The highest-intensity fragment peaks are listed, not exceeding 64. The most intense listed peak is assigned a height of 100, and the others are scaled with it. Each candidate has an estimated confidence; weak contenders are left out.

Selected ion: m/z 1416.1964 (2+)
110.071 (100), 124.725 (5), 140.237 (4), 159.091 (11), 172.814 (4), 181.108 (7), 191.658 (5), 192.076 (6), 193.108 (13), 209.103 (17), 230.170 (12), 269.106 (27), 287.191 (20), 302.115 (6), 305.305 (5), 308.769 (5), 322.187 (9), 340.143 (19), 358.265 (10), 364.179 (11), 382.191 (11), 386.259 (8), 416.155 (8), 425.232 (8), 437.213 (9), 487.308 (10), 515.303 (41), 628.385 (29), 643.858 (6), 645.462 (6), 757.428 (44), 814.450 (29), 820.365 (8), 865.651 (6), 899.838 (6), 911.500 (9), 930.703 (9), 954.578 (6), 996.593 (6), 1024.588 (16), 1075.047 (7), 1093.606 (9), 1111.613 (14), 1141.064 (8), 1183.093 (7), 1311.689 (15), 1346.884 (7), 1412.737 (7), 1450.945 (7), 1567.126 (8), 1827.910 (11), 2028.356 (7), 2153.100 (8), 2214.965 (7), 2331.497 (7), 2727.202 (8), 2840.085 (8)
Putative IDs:
- [+229.1629]-GVEIEGPLSAETNWDIAHMISGFE (99%)
Mods: a TMT 6/10/11-plex tag on the N-terminus
Theoretical neutral mass: 2830.3687 Da
Precursor mass error: +3.4 ppm
Backbone bonds with an ion: 14 of 23
Protein match: Proteasome subunit beta (PSMB4, G1T918)
Location: 241-264
Neutral mass: 2830.378 Da
Stretches of unproven order: A10-E11, N13-D15, I16-A17, M19-E24
Peak labels: y7 820.365, b1 287.191, b2 386.259, b3 515.303, b4 628.385, b5 757.428, b6 814.450, b7 911.500, b8 1024.588, b9 1111.613, b11 1311.689, b12 1412.737, b15 1827.910, b18^2 1075.047, b9-H2O 1093.606, a2 358.265, a3 487.308, a8 996.593, internal-AH-CO 181.108, internal-AH 209.103, internal-HM 269.106, internal-WD 302.115, internal-IAH 322.187, internal-AHM 340.143, internal-HMI 382.191, internal-NWD 416.155, internal-DIAH 437.213, imm. H 110.071, imm. W 159.091, intact tag 230.170

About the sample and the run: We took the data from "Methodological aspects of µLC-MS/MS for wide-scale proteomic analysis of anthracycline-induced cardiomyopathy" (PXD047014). Biological source: Oryctolagus cuniculus. Recorded for this sample: strain: New Zealand White; material: left ventricular myocardium; tmt channels: daunorubicin-treated and saline control, 3 animals each. The protein sample was treated with trypsin for digestion. Fragment spectra were generated by HCD and measured on Q Exactive.